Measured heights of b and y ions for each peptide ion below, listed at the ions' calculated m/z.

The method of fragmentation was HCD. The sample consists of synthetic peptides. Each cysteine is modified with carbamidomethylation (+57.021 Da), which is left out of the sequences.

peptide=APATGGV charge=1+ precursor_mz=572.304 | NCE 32
pic 501.267 / 100 <y6>
pic 169.097 / 91 <b2>
pic 341.182 / 75 <b4>
pic 240.134 / 65 <b3>
pic 333.177 / 64 <y4>
pic 175.108 / 34 <y2>
pic 232.129 / 25 <y3>
pic 398.203 / 24 <b5>
pic 455.225 / 23 <b6>

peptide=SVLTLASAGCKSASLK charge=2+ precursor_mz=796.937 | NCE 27
pic 1079.551 / 100 <y11>
pic 1008.514 / 99 <y10>
pic 850.445 / 60 <y8>
pic 703.887 / 54 <y14(2+)>
pic 647.345 / 49 <y13(2+)>
pic 921.482 / 37 <y9>
pic 401.239 / 36 <b4>
pic 1192.635 / 35 <y12>
pic 187.108 / 33 <b2>
pic 300.192 / 33 <b3>
pic 1293.683 / 30 <y13>
pic 147.113 / 27 <y1>
pic 585.361 / 15 <b6>
pic 505.298 / 13 <y5>
pic 596.821 / 13 <y12(2+)>
pic 347.229 / 11 <y3>
pic 793.424 / 11 <y7>
pic 260.197 / 10 <y2>
pic 540.279 / 9 <y11(2+)>
pic 1406.767 / 8 <y14>
pic 418.266 / 6 <y4>
pic 504.761 / 6 <y10(2+)>
pic 514.324 / 6 <b5>
pic 672.393 / 6 <b7>
pic 1333.678 / 6 <b14>
pic 633.393 / 5 <y6>
pic 753.421 / 5 <y15(2+)>
pic 1446.762 / 5 <b15>
pic 960.482 / 4 <b10>

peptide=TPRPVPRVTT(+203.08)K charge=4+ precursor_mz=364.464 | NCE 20
pic 451.933 / 100 <y10(3+)>
pic 452.262 / 72 <b4>
pic 452.759 / 16 <y6(2+)>
pic 419.582 / 6 <y9(3+)>
pic 226.634 / 4 <b4(2+)>
pic 276.169 / 4 <b5(2+)>
pic 147.113 / 3 <y1>
pic 355.209 / 3 <b3>
pic 502.804 / 3 <b9(2+)>
pic 178.108 / 2 <b3(2+)>
pic 551.330 / 2 <b5>
pic 550.819 / 1 <y8(2+)>

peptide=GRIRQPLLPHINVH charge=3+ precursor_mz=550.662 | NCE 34
pic 156.077 / 100 <y1>
pic 698.420 / 67 <b12(2+)>
pic 584.857 / 66 <b10(2+)>
pic 467.801 / 18 <b8(2+)>
pic 516.327 / 17 <b9(2+)>
pic 641.399 / 15 <b11(2+)>
pic 255.145 / 12 <y2>
pic 747.954 / 11 <b13(2+)>
pic 369.188 / 7 <y3>
pic 411.259 / 6 <b7(2+)>
pic 716.384 / 6 <y6>
pic 358.696 / 4 <y6(2+)>
pic 482.272 / 4 <y4>
pic 242.161 / 3 <b4(2+)>
pic 306.190 / 3 <b5(2+)>
pic 934.594 / 3 <b8>
pic 214.130 / 2 <b2>
pic 310.169 / 2 <y5(2+)>
pic 483.315 / 2 <b4>
pic 619.331 / 1 <y5>

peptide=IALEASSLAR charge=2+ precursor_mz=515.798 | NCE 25
pic 604.341 / 100 <y6>
pic 846.468 / 99 <y8>
pic 185.128 / 96 <b2>
pic 733.384 / 95 <y7>
pic 423.738 / 64 <y8(2+)>
pic 533.304 / 47 <y5>
pic 917.505 / 41 <y9>
pic 298.213 / 28 <b3>
pic 427.255 / 19 <b4>
pic 446.272 / 13 <y4>
pic 498.292 / 7 <b5>
pic 246.156 / 5 <y2>
pic 359.240 / 5 <y3>
pic 459.256 / 5 <y9(2+)>
pic 175.119 / 4 <y1>
pic 367.196 / 3 <y7(2+)>
pic 585.324 / 1 <b6>

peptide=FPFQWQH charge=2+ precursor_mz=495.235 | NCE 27
pic 421.701 / 100 <y6(2+)>
pic 745.342 / 43 <y5>
pic 156.077 / 40 <y1>
pic 245.128 / 29 <b2>
pic 842.394 / 23 <y6>
pic 598.273 / 14 <y4>
pic 470.215 / 12 <y3>
pic 284.135 / 7 <y2>
pic 520.255 / 6 <b4>
pic 834.393 / 6 <b6>

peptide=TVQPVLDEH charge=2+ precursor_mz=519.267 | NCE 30
pic 709.352 / 100 <y6>
pic 201.123 / 42 <b2>
pic 400.146 / 27 <y3>
pic 513.230 / 26 <y4>
pic 329.182 / 19 <b3>
pic 285.119 / 14 <y2>
pic 156.077 / 13 <y1>
pic 612.299 / 11 <y5>
pic 426.235 / 8 <b4>
pic 355.179 / 6 <y6(2+)>
pic 837.410 / 6 <y7>
pic 306.653 / 5 <y5(2+)>
pic 419.209 / 3 <y7(2+)>

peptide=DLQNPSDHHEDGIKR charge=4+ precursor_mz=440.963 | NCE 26
pic 430.878 / 100 <y11(3+)>
pic 645.813 / 94 <y11(2+)>
pic 468.892 / 40 <y12(3+)>
pic 496.257 / 36 <y8(2+)>
pic 229.118 / 26 <b2>
pic 597.286 / 22 <y10(2+)>
pic 427.728 / 20 <y7(2+)>
pic 511.578 / 20 <y13(3+)>
pic 237.163 / 16 <y4(2+)>
pic 553.771 / 12 <y9(2+)>
pic 473.319 / 10 <y4>
pic 717.389 / 10 <y6>
pic 175.119 / 8 <y1>
pic 331.174 / 8 <y8(3+)>
pic 294.677 / 6 <y5(2+)>
pic 588.346 / 6 <y5>
pic 702.834 / 6 <y12(2+)>
pic 303.214 / 4 <y2>
pic 357.177 / 4 <b3>
pic 398.527 / 4 <y10(3+)>
pic 854.448 / 4 <y7>
pic 359.198 / 2 <y6(2+)>
pic 471.220 / 2 <b4>

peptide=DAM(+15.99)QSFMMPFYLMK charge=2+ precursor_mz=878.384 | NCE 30
pic 798.422 / 100 <y6>
pic 334.107 / 50 <b3>
pic 929.462 / 50 <y7>
pic 1060.503 / 48 <y8>
pic 1207.571 / 44 <y9>
pic 1294.603 / 37 <y10>
pic 549.197 / 24 <b5>
pic 391.237 / 23 <y3>
pic 147.113 / 22 <y1>
pic 278.153 / 20 <y2>
pic 554.301 / 14 <y4>
pic 462.165 / 12 <b4>
pic 827.306 / 11 <b7>
pic 1422.662 / 8 <y11>
pic 187.071 / 7 <b2>
pic 696.266 / 7 <b6>

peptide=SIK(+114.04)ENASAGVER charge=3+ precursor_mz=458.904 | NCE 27
pic 460.251 / 100 <y4>
pic 531.289 / 82 <y5>
pic 618.321 / 57 <y6>
pic 587.794 / 30 <y10(2+)>
pic 201.123 / 16 <b2>
pic 304.162 / 10 <y2>
pic 403.230 / 10 <y3>
pic 757.384 / 10 <b6>
pic 175.119 / 8 <y1>
pic 689.358 / 8 <y7>
pic 803.401 / 8 <y8>
pic 686.347 / 6 <b5>
pic 266.148 / 5 <y5(2+)>
pic 379.196 / 5 <b6(2+)>
pic 309.664 / 4 <y6(2+)>
pic 443.261 / 4 <b3>
pic 422.712 / 3 <b7(2+)>
pic 572.304 / 3 <b4>
pic 844.416 / 3 <b7>
pic 932.443 / 3 <y9>
pic 343.677 / 2 <b5(2+)>

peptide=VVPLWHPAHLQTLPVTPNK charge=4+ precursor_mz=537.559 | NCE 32
pic 655.377 / 100 <y6>
pic 358.208 / 77 <y3>
pic 650.363 / 52 <y17(3+)>
pic 199.144 / 46 <b2>
pic 708.404 / 35 <y13(2+)>
pic 459.256 / 27 <y4>
pic 328.192 / 25 <y6(2+)>
pic 869.973 / 19 <y15(2+)>
pic 869.509 / 15 <y8>
pic 147.113 / 14 <y1>
pic 776.933 / 14 <y14(2+)>
pic 261.156 / 10 <y2>
pic 624.359 / 10 <y11(2+)>
pic 690.383 / 8 <b12(2+)>
pic 997.568 / 8 <y9>
pic 1415.801 / 8 <y13>
pic 558.325 / 6 <y5>
pic 926.515 / 6 <y16(2+)>
pic 580.318 / 5 <y15(3+)>
pic 795.451 / 5 <b14(2+)>
pic 1110.652 / 5 <y10>
pic 618.012 / 3 <y16(3+)>
pic 639.859 / 3 <b11(2+)>
pic 1247.711 / 3 <y11>
pic 659.878 / 2 <y12(2+)>